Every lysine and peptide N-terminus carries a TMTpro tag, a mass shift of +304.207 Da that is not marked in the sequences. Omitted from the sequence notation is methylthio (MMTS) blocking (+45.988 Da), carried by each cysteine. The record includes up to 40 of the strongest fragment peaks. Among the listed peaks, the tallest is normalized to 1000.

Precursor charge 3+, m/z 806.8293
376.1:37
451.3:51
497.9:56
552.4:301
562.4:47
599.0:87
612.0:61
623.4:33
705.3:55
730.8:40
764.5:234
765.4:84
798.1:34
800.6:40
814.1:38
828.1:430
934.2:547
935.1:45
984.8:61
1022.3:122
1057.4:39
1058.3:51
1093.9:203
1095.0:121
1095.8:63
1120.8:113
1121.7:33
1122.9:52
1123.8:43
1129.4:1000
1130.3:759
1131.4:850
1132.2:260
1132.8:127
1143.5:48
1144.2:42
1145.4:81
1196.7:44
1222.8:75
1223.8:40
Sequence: AGEKVEKPDTK
Chance of being right: 99%
Mods: only the fixed ones
Calculated mass: 2417.4636 Da
Backbone bonds with an ion: 8 of 10
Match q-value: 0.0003
Measured neutral mass: 2417.466 Da
Peak labels: y1 at 451.3; b4++ at 497.9; y2 at 552.4; b3 at 562.4; y5++ at 599.0; b6++ at 612.0; y4 at 764.5; y4 iso1 at 765.4; b7++ at 828.1; b9++ at 934.2; y10++ at 1022.3; b5 at 1093.9; b5 iso1 at 1095.0; y5 at 1196.7; b6 at 1222.8; b6 iso1 at 1223.8

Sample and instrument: The sample material stems from Homo sapiens. The peptides come from proteins digested with trypsin. Fragmentation: CID; instrument: Orbitrap Fusion Lumos. Fragment tolerance: 0.5 m/z.